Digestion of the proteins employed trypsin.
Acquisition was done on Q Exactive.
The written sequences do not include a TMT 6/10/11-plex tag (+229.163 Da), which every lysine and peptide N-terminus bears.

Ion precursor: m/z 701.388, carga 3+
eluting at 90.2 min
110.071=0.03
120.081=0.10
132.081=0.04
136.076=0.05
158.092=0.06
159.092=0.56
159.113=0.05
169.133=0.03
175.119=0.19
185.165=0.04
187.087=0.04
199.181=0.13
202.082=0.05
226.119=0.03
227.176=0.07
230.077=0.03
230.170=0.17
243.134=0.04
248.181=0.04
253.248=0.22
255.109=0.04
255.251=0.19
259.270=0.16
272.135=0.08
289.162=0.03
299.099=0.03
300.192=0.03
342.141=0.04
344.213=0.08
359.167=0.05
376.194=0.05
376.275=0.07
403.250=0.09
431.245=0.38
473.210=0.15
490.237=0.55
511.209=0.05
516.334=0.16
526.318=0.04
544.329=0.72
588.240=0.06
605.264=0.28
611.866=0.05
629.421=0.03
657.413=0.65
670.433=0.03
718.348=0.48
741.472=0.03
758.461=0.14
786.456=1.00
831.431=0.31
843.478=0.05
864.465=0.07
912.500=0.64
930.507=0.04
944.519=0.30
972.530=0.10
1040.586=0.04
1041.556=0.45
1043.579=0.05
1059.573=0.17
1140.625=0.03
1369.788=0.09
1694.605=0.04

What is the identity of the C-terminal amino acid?
Residue: arginine (R).

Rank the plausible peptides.
NSILEWSVLLIDNSNR
Conf.: almost certain, 99%

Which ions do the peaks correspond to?
158.092 = y1-NH3+, 159.092 = imm W, 175.119 = y1+, 199.181 = IL-CO internal, 202.082 = NS internal, 227.176 = IL internal, 230.077 = DN internal, 230.170 = whole tag, 243.134 = LE internal, 272.135 = y2-NH3+, 289.162 = y2+, 300.192 = SVL internal, 344.213 = b1+, 359.167 = y3-NH3+, 376.194 = y3+, 403.250 = a2+, 431.245 = b2+, 473.210 = y4-NH3+, 490.237 = y4+, 516.334 = a3+, 526.318 = b3-H2O+, 544.329 = b3+, 588.240 = y5-NH3+, 605.264 = y5+, 629.421 = a4+, 657.413 = b4+, 718.348 = y6+, 758.461 = a5+, 786.456 = b5+, 831.431 = y7+, 944.519 = y8+, 972.530 = b6+, 1041.556 = b7-H2O+, 1043.579 = y9+, 1059.573 = b7+, 1140.625 = b8-H2O+

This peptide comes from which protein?
Coatomer subunit delta (KIW84_066192, A0A9D4WGA5, Pisum sativum), residues 462 to 477; it is shared, with other genes numbering 1.